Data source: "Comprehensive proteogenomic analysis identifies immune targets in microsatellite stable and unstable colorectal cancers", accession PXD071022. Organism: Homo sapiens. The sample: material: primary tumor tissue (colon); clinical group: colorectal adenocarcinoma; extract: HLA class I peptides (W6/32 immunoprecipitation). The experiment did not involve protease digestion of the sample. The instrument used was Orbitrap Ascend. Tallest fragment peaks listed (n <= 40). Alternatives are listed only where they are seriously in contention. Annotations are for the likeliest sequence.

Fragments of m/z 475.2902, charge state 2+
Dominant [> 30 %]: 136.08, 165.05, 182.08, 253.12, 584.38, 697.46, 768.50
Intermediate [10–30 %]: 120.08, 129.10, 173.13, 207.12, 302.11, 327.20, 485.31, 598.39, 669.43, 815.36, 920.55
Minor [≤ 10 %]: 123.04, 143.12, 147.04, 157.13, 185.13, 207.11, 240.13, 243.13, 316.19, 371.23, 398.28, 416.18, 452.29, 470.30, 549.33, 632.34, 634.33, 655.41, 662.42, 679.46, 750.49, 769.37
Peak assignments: y1 (182.08), y2 (253.12), b4 (398.28), b5 (485.31), b6 (584.38), b7 (697.46), b8 (768.50), b7-H2O (679.46), b8-H2O (750.49), LA-CO internal (157.13), LA internal (185.13), ASVL internal (371.23), imm(Y) (136.08)
First choice: VKVASVLAY
Confidence: 98%
PTMs: none | Elemental formula: C45H76N10O12 | Mass error: +1.5 ppm | Precursor neutral mass: 948.566 Da